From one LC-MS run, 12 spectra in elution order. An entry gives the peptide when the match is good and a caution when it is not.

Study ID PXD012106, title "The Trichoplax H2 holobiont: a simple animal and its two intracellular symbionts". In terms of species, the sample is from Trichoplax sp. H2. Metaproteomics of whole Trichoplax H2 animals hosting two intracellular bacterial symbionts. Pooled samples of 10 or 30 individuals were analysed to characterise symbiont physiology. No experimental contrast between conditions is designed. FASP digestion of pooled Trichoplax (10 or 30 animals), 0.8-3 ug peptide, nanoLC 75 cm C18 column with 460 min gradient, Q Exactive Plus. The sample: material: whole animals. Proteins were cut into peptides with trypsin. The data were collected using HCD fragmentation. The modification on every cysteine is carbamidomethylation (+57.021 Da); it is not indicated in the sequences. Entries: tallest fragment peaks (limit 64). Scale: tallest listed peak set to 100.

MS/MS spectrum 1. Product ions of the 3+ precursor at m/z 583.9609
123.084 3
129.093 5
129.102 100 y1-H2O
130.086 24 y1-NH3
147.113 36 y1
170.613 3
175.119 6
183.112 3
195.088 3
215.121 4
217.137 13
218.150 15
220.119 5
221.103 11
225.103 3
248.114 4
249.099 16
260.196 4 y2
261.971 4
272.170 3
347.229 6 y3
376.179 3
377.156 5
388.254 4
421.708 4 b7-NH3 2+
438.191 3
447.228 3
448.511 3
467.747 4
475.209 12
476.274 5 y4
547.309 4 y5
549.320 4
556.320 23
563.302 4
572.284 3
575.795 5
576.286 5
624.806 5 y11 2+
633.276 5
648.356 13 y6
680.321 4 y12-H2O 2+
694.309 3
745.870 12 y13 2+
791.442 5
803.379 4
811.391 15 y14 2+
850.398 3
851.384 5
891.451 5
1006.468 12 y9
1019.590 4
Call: KMLENKDNETAESIK, very high, 99%

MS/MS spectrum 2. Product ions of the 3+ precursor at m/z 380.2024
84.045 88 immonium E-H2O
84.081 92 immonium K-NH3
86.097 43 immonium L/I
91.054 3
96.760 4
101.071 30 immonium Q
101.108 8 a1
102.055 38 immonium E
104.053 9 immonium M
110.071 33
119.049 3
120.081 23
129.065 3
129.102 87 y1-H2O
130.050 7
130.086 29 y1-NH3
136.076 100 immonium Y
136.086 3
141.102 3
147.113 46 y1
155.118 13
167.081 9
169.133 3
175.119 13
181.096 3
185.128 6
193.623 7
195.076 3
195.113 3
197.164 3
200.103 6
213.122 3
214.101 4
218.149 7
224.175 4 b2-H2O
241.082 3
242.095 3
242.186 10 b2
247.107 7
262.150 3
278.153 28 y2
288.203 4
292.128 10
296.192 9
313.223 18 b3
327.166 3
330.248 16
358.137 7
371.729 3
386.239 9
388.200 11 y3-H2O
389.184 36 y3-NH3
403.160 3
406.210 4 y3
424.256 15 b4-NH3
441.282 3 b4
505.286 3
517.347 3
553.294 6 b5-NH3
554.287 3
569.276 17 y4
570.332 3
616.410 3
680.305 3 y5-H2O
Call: KLAQEYQMK, very high, 99%

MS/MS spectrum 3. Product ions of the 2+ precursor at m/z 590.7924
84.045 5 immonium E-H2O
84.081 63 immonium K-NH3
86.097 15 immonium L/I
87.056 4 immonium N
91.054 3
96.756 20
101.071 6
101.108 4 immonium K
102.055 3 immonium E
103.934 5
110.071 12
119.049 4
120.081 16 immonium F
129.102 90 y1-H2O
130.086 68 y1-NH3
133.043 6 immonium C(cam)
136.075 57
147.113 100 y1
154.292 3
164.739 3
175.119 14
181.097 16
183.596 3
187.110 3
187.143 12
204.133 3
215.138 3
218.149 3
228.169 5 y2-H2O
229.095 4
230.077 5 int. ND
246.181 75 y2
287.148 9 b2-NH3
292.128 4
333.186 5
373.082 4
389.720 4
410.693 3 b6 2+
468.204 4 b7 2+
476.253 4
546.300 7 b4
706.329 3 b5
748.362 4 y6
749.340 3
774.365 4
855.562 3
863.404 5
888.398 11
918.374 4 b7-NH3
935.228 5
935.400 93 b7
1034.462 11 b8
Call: FREICNDVK, very high, 99%

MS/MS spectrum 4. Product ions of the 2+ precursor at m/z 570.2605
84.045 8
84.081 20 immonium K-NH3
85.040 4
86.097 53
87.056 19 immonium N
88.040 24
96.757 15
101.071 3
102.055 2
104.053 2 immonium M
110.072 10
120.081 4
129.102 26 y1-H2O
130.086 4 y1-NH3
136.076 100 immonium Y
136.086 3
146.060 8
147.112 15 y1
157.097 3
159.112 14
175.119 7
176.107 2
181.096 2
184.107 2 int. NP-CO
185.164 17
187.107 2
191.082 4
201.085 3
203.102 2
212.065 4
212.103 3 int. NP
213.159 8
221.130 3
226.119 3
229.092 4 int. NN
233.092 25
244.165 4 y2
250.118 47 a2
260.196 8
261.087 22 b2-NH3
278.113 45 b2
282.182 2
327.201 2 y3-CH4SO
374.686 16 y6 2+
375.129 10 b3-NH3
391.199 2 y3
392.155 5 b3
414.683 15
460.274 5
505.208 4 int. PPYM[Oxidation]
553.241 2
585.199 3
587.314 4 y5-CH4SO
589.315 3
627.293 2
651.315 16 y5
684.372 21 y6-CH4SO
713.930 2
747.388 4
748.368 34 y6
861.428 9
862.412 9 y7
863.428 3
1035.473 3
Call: YNNPPYM[Oxidation]PK, very high, 99%

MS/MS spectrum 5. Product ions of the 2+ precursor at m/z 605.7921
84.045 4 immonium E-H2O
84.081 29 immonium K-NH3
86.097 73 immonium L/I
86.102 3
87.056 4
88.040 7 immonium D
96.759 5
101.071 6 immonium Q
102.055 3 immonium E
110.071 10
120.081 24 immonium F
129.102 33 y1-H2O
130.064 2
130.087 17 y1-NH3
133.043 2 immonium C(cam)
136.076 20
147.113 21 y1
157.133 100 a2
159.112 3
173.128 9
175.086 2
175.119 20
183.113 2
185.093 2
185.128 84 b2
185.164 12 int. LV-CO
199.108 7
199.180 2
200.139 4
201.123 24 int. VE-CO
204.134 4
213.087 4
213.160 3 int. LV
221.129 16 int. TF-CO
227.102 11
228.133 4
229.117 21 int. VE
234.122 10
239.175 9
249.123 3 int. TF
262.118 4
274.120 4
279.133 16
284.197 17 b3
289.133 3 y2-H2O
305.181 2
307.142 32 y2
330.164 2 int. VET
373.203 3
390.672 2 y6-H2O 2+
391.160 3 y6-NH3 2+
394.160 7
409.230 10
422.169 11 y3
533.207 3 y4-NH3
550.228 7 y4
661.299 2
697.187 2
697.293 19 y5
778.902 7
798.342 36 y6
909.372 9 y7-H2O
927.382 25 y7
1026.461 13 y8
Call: ALVETFQDCK, very high, 99%

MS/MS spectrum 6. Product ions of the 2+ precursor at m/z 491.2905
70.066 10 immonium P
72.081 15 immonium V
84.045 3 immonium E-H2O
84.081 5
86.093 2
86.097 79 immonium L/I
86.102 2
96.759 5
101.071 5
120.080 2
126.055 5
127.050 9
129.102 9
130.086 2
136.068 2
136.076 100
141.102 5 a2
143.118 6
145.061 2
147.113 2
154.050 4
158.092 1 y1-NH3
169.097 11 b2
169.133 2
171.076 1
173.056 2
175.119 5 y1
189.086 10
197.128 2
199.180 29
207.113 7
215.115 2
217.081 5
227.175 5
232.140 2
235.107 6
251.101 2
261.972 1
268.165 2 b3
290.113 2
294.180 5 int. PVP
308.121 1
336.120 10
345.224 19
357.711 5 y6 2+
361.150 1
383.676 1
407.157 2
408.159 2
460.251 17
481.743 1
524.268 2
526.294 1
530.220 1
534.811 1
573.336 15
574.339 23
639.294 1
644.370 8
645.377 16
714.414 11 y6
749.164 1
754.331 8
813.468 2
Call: APVPEVTLR, high, 85%
Likely co-fragmented peptide: GDYAIDLGR (2+, m/z 490.25): 173.056 b2, 232.140 y2, 336.120 b3, 345.224 y3, 407.157 b4, 460.251 y4, 573.336 y5, 644.370 y6

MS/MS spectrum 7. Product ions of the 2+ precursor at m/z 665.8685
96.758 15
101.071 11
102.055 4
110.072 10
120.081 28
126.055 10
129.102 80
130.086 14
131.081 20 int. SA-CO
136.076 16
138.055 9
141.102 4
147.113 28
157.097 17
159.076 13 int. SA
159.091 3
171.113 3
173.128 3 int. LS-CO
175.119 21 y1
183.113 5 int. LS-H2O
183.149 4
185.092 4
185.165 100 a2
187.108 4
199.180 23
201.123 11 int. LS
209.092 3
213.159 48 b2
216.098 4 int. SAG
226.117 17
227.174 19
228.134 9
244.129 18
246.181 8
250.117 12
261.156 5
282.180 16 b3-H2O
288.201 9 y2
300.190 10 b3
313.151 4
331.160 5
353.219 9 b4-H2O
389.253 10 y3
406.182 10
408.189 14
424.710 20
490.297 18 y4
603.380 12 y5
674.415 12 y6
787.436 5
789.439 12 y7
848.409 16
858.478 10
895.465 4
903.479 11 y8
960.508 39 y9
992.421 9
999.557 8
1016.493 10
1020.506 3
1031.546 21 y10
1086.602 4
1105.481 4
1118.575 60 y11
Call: VLSAGNDALTTLR, very high, 99%

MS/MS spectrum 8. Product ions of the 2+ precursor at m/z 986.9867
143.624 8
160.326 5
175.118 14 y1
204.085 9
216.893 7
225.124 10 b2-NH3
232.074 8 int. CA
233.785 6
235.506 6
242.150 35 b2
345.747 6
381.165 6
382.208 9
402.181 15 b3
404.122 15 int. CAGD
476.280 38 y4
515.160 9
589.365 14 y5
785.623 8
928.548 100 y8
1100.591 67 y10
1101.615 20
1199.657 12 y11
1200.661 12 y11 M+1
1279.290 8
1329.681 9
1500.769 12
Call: LQCAGDEVGDPLEISTLR, very high, 99%

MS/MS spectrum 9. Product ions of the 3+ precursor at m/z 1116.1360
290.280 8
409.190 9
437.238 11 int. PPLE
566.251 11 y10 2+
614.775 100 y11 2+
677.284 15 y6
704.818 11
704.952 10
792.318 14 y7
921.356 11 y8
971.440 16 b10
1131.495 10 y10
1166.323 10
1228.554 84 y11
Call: LGLGVDDDDAPAESAEASEEM[Oxidation]PPLEDNDDASR, low, 60%

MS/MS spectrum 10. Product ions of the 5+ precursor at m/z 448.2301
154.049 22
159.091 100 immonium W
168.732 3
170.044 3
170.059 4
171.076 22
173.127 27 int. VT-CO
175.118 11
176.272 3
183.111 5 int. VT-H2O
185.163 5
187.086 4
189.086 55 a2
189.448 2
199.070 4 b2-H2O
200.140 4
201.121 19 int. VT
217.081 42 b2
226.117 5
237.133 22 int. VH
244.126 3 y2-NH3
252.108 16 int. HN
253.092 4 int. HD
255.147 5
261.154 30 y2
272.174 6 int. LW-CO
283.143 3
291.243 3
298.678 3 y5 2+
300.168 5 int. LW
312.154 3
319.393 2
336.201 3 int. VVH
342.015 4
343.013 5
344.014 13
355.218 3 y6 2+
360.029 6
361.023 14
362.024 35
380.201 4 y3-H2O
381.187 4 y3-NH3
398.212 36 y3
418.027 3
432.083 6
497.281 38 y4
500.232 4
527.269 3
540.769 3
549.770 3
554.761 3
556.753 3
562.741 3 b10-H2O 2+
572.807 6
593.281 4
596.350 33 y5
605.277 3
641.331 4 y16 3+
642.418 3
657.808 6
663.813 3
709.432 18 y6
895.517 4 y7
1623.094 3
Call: SEVTEHDKSESLWLVVHNK, high, 90%

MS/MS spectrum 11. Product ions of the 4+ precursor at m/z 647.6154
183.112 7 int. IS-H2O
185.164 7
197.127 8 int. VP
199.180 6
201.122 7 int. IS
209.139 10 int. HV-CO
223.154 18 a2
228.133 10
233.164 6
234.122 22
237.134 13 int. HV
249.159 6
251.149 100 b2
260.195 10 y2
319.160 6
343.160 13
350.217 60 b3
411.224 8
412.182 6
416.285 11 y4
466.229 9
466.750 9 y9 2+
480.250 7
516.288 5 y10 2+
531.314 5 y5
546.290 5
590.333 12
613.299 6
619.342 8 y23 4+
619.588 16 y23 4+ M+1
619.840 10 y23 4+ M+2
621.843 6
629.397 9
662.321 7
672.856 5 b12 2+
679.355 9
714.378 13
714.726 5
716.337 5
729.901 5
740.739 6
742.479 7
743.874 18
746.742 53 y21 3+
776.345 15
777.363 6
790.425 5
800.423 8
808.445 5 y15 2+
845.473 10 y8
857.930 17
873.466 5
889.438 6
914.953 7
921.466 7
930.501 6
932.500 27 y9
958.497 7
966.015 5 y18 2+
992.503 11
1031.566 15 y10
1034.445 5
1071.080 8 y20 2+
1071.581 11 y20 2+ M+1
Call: IHVPPISVEKDEIVVSGEKDGVLK, very high, 99%

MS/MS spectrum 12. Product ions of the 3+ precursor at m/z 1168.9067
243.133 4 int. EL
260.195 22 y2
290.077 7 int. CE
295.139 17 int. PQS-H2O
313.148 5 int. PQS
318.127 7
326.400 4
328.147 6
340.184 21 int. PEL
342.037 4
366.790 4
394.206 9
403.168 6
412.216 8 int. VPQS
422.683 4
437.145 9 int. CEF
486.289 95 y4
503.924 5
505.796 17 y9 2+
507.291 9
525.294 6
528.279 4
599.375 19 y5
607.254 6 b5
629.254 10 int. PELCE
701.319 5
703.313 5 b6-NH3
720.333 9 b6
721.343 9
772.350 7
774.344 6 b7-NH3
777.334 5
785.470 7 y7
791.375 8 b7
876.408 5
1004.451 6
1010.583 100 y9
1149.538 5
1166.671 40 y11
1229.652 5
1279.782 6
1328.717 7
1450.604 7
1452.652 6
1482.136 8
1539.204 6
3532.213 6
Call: TMLM[Oxidation]NIATQEWDPELCEFLGVPQSVLPEIK, low, 50%; alternatively TM[Oxidation]LMNIATQEWDPELCEFLGVPQSVLPEIK, low, 40%